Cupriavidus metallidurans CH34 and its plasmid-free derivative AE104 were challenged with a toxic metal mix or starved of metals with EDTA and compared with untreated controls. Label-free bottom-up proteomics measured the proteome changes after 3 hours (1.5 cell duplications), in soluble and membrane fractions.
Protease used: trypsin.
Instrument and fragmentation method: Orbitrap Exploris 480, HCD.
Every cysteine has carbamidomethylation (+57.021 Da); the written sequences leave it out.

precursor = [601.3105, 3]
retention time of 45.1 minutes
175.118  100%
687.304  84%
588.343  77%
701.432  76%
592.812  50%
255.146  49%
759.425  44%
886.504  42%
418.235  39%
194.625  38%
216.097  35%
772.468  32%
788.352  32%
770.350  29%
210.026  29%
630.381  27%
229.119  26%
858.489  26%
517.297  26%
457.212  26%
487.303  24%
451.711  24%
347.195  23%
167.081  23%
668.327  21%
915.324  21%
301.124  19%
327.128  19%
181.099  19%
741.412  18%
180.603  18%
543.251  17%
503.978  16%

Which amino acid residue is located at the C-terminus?
The residue is arginine (R).

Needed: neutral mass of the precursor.
Neutral mass: 1800.910 Da; formula: (m/z − 1.00728) × 3.

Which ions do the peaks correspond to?
ion	m/z
y1	175.118
b4	457.212
y4	487.303
y5	588.343
b6	687.304
y6	701.432
b7-18	770.350
y7	772.468
b7	788.352
y8	886.504

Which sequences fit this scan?
#1 RQGDTETQNALTAQLR | very strong

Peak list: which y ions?
y1, y4, y5, y6, y7 and y8.

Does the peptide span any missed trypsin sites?
Yes; the enzyme missed 1, after R1.

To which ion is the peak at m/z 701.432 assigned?
That's y6 at m/z 701.432, in other words the last 6 residues (LTAQLR), charge 1+.